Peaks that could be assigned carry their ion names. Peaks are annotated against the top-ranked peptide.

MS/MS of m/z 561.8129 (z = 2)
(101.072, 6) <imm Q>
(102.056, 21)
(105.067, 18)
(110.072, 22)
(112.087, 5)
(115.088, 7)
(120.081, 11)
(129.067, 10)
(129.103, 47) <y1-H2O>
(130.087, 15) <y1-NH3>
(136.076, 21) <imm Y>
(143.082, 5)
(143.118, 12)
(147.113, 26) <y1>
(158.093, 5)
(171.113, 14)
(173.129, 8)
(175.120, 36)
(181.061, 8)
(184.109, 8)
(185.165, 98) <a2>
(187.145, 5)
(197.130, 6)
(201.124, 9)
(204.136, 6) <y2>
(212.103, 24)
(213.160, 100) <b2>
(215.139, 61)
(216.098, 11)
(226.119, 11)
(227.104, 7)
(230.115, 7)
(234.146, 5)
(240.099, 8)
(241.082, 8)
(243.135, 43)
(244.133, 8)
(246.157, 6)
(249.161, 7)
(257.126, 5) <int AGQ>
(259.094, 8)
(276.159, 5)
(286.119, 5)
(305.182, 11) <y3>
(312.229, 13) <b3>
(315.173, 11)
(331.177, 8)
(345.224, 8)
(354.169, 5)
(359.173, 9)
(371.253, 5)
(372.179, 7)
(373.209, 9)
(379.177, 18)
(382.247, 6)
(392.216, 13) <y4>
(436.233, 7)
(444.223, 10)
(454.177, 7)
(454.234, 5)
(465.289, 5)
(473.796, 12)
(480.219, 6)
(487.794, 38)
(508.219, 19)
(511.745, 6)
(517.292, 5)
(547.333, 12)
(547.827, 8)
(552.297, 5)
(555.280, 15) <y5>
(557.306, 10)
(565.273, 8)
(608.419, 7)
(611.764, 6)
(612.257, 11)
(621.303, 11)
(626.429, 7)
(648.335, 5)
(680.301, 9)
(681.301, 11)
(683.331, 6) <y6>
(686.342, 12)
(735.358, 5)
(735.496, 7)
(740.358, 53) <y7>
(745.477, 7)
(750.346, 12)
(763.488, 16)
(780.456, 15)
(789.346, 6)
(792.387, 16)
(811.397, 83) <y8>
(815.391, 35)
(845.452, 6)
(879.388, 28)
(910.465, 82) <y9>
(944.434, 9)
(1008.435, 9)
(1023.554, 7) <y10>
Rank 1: VLVAGQYSTGK (firm)
Modifications: none
Elemental formula: C50H83N13O16
Intensity explained: 39%
Source protein: EH domain-containing protein 2 (EHD2, Q9NZN4)
Position in protein: 61-71
Species: Homo sapiens
Peptide ends: one end was not made by the enzyme

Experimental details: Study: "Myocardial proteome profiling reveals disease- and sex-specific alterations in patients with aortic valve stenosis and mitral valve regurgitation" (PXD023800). In terms of species, the sample is from Homo sapiens. Conditions of this sample: run type: pooled QC; method: Q Exactive HF-X, label-free data-dependent acquisition, unfractionated. The proteins underwent trypsin digestion. Ion dissociation was performed by HCD.